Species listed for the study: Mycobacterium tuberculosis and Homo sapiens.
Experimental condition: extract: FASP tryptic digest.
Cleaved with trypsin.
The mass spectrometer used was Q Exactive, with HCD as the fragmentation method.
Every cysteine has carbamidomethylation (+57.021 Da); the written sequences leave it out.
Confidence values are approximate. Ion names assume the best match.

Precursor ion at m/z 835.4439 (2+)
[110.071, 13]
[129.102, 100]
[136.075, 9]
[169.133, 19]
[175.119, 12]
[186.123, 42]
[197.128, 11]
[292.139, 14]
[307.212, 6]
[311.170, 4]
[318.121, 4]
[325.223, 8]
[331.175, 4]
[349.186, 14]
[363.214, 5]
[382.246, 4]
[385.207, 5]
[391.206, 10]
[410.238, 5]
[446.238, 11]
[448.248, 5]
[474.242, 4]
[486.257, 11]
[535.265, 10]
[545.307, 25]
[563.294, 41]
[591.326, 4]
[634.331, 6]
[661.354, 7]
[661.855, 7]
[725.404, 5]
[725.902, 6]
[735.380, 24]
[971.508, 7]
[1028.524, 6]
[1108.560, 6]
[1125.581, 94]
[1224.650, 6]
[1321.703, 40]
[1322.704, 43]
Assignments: 175.119 y1 | 535.265 y4 | 634.331 y5 | 735.380 y6 | 971.508 y8 | 486.257 y8++ | 1028.524 y9 | 1125.581 y10 | 563.294 y10++ | 1224.650 y11 | 1321.703 y12 | 661.354 y12++ | 725.404 y13++ | 349.186 b3 | 446.238 b4 | 545.307 b5 | 318.121 y2-NH3 | 1108.560 y10-NH3 | 331.175 b3-H2O | 169.133 int. PV-CO | 186.123 int. GK | 197.128 int. PV | 292.139 int. PGH | 325.223 int. KPV | 382.246 int. GKPV | 391.206 int. VPGH | 591.326 int. PGHVTV | 110.071 imm H | 136.075 imm Y | 661.855 y12++ isotope | 725.902 y13++ isotope | 1322.704 y12 isotope
Best hit: YGKPVPGHVTVSICR, 0.99
Mods: only the fixed ones
Chemical formula: C74H120N22O20S
Precursor mass error: -2.2 ppm
Bonds covered: 10 of 14
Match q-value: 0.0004
Observed mass: 1668.873 Da
Termini: one end was not made by the enzyme
Order not fixed by the main ion series: Y1-G2, H8-V9, S12-C14